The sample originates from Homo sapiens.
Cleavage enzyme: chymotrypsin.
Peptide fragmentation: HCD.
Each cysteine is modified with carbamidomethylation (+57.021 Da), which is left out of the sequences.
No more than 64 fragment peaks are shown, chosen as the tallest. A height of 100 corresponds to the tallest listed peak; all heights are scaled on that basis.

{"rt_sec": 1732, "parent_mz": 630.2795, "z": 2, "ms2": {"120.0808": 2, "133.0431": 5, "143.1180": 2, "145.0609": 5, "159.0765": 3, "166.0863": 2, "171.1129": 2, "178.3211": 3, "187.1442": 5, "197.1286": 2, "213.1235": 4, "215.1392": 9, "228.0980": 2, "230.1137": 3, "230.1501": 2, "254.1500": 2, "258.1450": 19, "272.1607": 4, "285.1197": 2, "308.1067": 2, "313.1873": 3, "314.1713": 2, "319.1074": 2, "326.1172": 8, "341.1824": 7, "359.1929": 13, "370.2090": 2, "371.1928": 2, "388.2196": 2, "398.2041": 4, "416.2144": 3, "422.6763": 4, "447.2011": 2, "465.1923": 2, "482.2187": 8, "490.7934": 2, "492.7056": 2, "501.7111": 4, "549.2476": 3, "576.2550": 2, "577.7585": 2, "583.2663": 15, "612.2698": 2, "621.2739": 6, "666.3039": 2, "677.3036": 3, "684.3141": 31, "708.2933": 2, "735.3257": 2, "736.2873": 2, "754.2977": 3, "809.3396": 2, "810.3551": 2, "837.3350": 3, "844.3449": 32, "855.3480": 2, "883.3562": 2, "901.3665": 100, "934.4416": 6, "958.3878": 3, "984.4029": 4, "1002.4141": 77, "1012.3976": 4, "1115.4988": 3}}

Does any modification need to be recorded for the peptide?
No reportable modification.

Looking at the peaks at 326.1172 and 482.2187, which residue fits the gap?
Observed 156.1015, residue mass 156.1011, matched to arginine (R).

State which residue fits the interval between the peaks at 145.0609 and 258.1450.
gap=113.0841; residue=leucine or isoleucine (L/I); residue mass=113.0841

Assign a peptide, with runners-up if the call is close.
SGLTGCTTRCF
Match confidence: 0.99

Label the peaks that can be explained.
[(120.0808, "Imm-F"), (133.0431, "Imm-C(cam)"), (143.1180, "internal GL-CO"), (145.0609, "b2"), (159.0765, "internal TG"), (166.0863, "y1"), (171.1129, "internal GL"), (187.1442, "internal LT-CO"), (197.1286, "internal LT-H2O"), (215.1392, "internal LT"), (230.1501, "a3"), (254.1500, "internal GLT-H2O"), (258.1450, "b3"), (272.1607, "internal GLT"), (308.1067, "y2-H2O"), (319.1074, "internal TGC"), (326.1172, "y2"), (341.1824, "b4-H2O"), (359.1929, "b4"), (388.2196, "a5"), (398.2041, "b5-H2O"), (416.2144, "b5"), (422.6763, "y6^2"), (465.1923, "y3-NH3"), (482.2187, "y3"), (492.7056, "y8-H2O^2"), (501.7111, "y8^2"), (549.2476, "y9-H2O^2"), (577.7585, "y10-H2O^2"), (583.2663, "y4"), (621.2739, "p-H2O^2"), (666.3039, "y5-H2O"), (684.3141, "y5"), (844.3449, "y6"), (883.3562, "y7-H2O"), (901.3665, "y7"), (934.4416, "b9"), (984.4029, "y8-H2O"), (1002.4141, "y8"), (1115.4988, "y9")]